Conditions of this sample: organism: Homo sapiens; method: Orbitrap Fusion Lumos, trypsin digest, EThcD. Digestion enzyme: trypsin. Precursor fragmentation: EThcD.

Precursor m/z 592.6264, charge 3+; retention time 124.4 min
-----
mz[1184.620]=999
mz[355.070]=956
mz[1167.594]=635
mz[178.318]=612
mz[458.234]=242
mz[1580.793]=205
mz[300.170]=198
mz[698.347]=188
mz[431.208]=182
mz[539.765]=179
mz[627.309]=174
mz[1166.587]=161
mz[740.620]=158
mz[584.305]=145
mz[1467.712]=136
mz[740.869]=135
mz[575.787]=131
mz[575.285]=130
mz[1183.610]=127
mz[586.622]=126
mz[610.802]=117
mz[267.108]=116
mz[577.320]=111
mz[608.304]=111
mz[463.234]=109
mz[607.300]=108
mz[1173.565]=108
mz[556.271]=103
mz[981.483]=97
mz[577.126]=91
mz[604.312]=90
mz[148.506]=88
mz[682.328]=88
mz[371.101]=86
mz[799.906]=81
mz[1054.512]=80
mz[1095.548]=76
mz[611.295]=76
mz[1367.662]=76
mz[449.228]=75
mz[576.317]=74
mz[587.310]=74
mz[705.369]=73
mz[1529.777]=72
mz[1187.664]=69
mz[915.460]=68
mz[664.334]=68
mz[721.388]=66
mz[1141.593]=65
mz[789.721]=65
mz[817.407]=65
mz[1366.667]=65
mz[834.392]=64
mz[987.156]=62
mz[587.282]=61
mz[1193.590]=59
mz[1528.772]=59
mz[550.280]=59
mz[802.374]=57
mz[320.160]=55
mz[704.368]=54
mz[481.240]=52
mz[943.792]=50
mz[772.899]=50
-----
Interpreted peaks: 1580.793 [c14], 698.347 [y7], 431.208 [y8 2+], 627.309 [y6], 1166.587 [c10], 1467.712 [c13], 586.622 [parent-H2O 3+], 1173.565 [z11], 556.271 [y5], 604.312 [c5], 682.328 [z7], 1095.548 [c9], 611.295 [z6], 1367.662 [c12 isotope], 1529.777 [z14+H], 915.460 [b8], 1366.667 [c12], 587.282 [b5], 1528.772 [z14], 802.374 [b7], 481.240 [int. ETLH], 772.899 [y14 2+]
Proposed peptides:
1) AC(+57.02)LLENTLYAAETLHG, 0.99
Modifications: carbamidomethylation on C2
Elemental formula: C77H122N20O26S
Calculated mass: 1774.8560 Da
Explained intensity: 25%
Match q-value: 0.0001
Precursor neutral mass: 1774.857 Da
Order taken from the database: A1-C2, L3-E5, N6-T7, H15-G16
Further peaks fit a co-eluting peptide: LWYIGPMFR, charge 2, m/z 591.81; its peaks: 300.170 [b2], 463.234 [b3], 550.280 [y4], 576.317 [b4], 607.300 [y5]